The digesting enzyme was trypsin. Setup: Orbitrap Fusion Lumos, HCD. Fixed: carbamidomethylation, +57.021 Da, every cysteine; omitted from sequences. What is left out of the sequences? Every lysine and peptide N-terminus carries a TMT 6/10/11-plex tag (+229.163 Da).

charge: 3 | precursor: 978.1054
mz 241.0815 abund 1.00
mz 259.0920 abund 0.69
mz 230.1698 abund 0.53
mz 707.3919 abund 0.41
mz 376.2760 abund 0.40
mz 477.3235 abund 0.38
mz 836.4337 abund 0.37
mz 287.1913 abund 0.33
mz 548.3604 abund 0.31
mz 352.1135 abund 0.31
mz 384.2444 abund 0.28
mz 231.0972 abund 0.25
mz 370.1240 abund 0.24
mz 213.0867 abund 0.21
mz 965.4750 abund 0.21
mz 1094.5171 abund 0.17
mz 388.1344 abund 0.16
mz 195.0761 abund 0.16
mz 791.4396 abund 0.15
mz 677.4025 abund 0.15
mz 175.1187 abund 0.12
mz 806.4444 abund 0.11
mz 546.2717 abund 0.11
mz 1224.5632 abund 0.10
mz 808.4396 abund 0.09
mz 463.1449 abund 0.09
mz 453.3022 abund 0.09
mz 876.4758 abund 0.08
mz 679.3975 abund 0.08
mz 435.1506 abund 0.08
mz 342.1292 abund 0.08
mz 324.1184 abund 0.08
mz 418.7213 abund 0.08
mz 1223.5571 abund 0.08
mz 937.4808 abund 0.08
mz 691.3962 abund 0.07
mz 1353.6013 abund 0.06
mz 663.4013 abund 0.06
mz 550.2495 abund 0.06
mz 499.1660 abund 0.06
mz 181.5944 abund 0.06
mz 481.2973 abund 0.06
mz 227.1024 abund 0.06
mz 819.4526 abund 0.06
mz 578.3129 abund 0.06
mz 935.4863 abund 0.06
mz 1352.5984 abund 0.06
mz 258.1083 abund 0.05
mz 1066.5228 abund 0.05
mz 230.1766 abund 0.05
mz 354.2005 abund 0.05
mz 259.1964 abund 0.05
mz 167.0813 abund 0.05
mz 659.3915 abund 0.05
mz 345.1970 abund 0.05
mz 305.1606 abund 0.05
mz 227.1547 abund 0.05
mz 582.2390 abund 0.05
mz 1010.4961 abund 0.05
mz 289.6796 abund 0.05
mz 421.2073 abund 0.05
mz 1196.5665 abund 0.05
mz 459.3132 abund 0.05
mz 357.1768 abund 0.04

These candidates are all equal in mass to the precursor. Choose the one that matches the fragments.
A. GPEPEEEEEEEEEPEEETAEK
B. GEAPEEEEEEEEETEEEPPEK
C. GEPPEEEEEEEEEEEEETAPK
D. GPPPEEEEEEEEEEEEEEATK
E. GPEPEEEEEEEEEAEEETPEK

Answer: D (GPPPEEEEEEEEEEEEEEATK).

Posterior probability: 99%
Fragment ions: 376.2760 = y1 +K | 477.3235 = y2 +T | 548.3604 = y3 +A | 677.4025 = y4 +E | 806.4444 = y5 +E | 935.4863 = y6 +E | 287.1913 = b1 +G | 384.2444 = b2 +P | 481.2973 = b3 +P | 707.3919 = b5 +PE | 836.4337 = b6 +E | 965.4750 = b7 +E | 1094.5171 = b8 +E | 1223.5571 = b9 +E | 1352.5984 = b10 +E | 459.3132 = y2-H2O | 659.3915 = y4-H2O | 259.1964 = a1 | 453.3022 = a3 | 679.3975 = a5 | 808.4396 = a6 | 937.4808 = a7 | 1066.5228 = a8 | 370.1240 = internal-EEE-H2O | 388.1344 = internal-EEE | 421.2073 = internal-PPPE | 550.2495 = internal-PPPEE | 582.2390 = internal-PPEEE | 230.1698 = tag ion | 1224.5632 = b9 isotope | 1353.6013 = b10 isotope